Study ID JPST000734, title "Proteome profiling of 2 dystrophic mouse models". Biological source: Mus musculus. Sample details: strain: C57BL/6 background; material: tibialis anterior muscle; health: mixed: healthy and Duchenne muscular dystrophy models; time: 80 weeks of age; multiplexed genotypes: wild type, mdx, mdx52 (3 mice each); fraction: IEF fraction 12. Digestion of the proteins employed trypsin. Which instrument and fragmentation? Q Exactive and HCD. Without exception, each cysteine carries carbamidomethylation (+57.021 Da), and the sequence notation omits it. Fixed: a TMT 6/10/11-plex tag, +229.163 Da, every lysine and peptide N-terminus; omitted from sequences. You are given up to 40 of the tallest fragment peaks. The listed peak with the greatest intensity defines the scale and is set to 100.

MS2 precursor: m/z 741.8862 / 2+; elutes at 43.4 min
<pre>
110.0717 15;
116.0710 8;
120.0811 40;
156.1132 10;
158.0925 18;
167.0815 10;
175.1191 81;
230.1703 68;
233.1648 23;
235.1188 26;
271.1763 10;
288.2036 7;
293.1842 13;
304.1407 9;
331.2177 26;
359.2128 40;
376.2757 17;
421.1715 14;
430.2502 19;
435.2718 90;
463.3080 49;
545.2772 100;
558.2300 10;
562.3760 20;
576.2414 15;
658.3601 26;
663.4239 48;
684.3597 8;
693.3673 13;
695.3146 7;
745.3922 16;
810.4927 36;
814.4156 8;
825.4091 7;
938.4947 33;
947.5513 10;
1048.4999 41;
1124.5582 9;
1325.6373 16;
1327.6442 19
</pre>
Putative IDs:
#1 EADISSTDFIR [0.99]
Chemical formula: C61[13C]4H104N15[15N]O23
Calculated monoisotopic mass: 1481.7565 Da
Error: +0.9 ppm
Matched intensity: 62%
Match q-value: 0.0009
From protein: Methionine--tRNA ligase, mitochondrial (Mars2, Q499X9)
Location: 120-130
Observed mass: 1481.758 Da
Order not fixed by the main ion series: S6-D8
Fragment assignments: 175.1191 (y1) | 288.2036 (y2) | 435.2718 (y3) | 825.4091 (y7) | 938.4947 (y8) | 1124.5582 (y10) | 359.2128 (b1) | 430.2502 (b2) | 545.2772 (b3) | 658.3601 (b4) | 745.3922 (b5) | 1048.4999 (b8) | 158.0925 (y1-NH3) | 271.1763 (y2-NH3) | 814.4156 (b6-H2O) | 331.2177 (a1) | 120.0811 (imm(F)) | 230.1703 (cleaved tag)